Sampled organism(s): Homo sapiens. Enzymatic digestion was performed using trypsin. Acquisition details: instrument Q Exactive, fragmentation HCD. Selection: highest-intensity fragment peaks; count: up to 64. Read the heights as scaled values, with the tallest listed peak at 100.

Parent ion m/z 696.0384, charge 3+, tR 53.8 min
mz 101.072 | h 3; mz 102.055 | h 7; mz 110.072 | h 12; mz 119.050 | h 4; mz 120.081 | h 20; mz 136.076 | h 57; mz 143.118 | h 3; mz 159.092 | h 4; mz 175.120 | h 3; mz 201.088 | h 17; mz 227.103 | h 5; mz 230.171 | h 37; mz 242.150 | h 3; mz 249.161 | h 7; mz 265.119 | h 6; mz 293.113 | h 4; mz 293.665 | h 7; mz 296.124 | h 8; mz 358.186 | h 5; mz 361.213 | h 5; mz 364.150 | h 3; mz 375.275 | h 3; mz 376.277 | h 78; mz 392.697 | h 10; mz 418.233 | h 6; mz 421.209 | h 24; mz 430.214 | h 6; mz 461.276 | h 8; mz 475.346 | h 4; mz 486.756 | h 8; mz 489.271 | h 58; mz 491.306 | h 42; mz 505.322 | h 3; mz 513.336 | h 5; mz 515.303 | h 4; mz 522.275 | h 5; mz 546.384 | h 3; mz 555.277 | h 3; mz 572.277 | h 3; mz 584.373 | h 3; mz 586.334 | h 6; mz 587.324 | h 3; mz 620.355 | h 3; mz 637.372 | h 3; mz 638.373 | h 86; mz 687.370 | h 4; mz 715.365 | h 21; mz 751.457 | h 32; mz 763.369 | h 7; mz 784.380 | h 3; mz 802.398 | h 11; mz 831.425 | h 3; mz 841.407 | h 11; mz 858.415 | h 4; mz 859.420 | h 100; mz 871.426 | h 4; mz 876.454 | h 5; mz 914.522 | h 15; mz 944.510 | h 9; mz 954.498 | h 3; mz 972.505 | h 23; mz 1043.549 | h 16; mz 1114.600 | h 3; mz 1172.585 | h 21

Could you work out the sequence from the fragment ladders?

The 3+ precursor at m/z 696.0384 corresponds to a neutral mass of 2085.093 Da.

y series from the C-terminal end, starting value H2O + H+ (19.018):
y1 376.277: +357.259 = K(+229.16)
y2 491.306: +115.029 = D
y3 638.373: +147.067 = F
y4 751.457: +113.084 = L/I
y5 914.522: +163.065 = Y
y7 1114.600: +200.078 = perhaps A + E (order unknown)
Step from the last y ion to MH+: 971.50 = a gap, not read here

Stepping through the b ions from the N-terminus, beginning from a proton (1.007):
b1 361.213: +360.206 = M with the terminal +229.16
b2 418.233: +57.020 = G
b3 489.271: +71.038 = A
b5 715.365: +226.094 = perhaps E + P (order unknown)
b6 802.398: +87.033 = S
b7 859.420: +57.022 = G
b8 972.505: +113.085 = L/I
b9 1043.549: +71.044 = A
b10 1172.585: +129.036 = E

These singly charged ions give only part of the sequence: [+229.1629]-MGA<gap 226.094>SGLAEYLFDK[+229.1629]. L is written for L/I.

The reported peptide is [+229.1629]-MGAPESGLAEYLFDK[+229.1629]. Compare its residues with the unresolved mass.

Gap 226.094 -> PE (226.095)
The whole peptide comes to 2085.086 Da, against 2085.093 measured.

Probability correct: 0.99
Peaks accounted for: 102.055 -> immonium E, 120.081 -> immonium F, 136.076 -> immonium Y, 201.088 -> AE internal, 227.103 -> PE internal, 230.171 -> intact tag, 242.150 -> GLA internal, 265.119 -> EY-CO internal, 293.113 -> EY internal, 361.213 -> b(1)+, 364.150 -> AEY internal, 376.277 -> y(1)+, 418.233 -> b(2)+, 461.276 -> a(3)+, 489.271 -> b(3)+, 491.306 -> y(2)+, 555.277 -> PESGLA internal, 638.373 -> y(3)+, 687.370 -> a(5)+, 715.365 -> b(5)+, 751.457 -> y(4)+, 802.398 -> b(6)+, 831.425 -> a(7)+, 841.407 -> b(7)-H2O+, 859.420 -> b(7)+, 914.522 -> y(5)+, 944.510 -> a(8)+, 954.498 -> b(8)-H2O+, 972.505 -> b(8)+, 1043.549 -> b(9)+, 1114.600 -> y(7)+, 1172.585 -> b(10)+